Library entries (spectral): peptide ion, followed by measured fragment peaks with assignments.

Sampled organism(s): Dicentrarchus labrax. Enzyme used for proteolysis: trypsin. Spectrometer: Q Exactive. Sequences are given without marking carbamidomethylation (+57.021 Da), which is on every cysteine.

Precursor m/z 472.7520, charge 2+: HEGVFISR
70.066	238	?
72.082	314	imm. V
74.061	67	?
74.702	19	?
78.510	17	?
84.045	81	imm. E-18
84.081	118	?
86.097	381	imm. L/I
87.056	40	?
92.482	36	?
101.072	22	?
102.055	67	imm. E
107.131	18	?
109.900	17	?
110.072	999	imm. H
110.092	17	?
112.087	27	imm. R-17
117.924	18	?
120.081	100	imm. F
129.102	128	?
130.086	50	?
136.076	83	?
138.066	57	?
141.103	26	?
143.118	43	?
147.113	60	?
149.341	18	?
155.082	41	?
166.062	22	?
169.097	23	?
171.113	26	?
173.092	32	?
174.088	22	?
175.119	110	y1
185.165	53	?
194.093	19	?
203.085	38	?
212.634	19	?
213.161	24	?
215.138	21	?
221.104	59	?
229.210	22	?
232.853	18	?
239.114	130	a2
240.134	20	?
245.124	35	y2-17
249.098	101	b2-18
258.145	23	?
267.109	268	b2
272.172	21	?
274.645	25	?
275.172	25	?
276.633	20	b5-18(2+)
281.160	21	?
283.343	21	?
297.295	18	?
304.167	24	int GVF
306.119	35	b3-18
324.131	32	b3
375.235	28	y3
386.213	20	?
388.220	44	?
395.202	24	?
431.173	20	?
442.728	23	?
463.746	35	precursor-18(2+)
522.303	68	y4
548.281	62	?
557.290	48	?
575.298	64	?
601.332	27	?
661.370	26	y6-17
678.392	224	y6
734.303	24	?
740.566	19	?
787.075	24	?
807.437	92	y7
Confidence: confident, 99%